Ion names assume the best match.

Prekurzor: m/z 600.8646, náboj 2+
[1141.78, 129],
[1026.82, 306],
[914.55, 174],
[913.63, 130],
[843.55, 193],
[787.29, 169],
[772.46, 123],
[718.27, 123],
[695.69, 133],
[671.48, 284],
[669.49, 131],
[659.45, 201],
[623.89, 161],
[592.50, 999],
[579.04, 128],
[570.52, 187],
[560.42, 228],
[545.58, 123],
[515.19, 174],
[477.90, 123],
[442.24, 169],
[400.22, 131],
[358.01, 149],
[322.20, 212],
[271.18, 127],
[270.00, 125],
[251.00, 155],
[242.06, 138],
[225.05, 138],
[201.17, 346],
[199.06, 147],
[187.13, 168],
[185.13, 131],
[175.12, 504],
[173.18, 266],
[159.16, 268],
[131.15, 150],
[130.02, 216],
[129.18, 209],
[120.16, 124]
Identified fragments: 120.16 -> imm. F | 129.18 -> a(1) | 175.12 -> y(1) | 271.18 -> y(2)-NH3 | 669.49 -> b(7) | 787.29 -> y(7) | 913.63 -> b(9) | 1026.82 -> b(10)
Assignment: RAVSAALPFIR [90%]
Mods: none; Molecular formula: C55H93N17O13; Theoretical neutral mass: 1199.7139 Da; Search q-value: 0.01; Observed mass: 1199.715 Da; Residues the ladder does not order: R1-S4, A5-L7, P8-F9

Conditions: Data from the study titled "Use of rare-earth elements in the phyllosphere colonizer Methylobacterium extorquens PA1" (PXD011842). The sample comes from Methylorubrum extorquens PA1. The sample: strain: PA1; material: bacterial cells. The protease used was trypsin. Recorded with HCD fragmentation (instrument: Orbitrap Fusion). Fragment masses are of low resolution, good to about 0.5 m/z.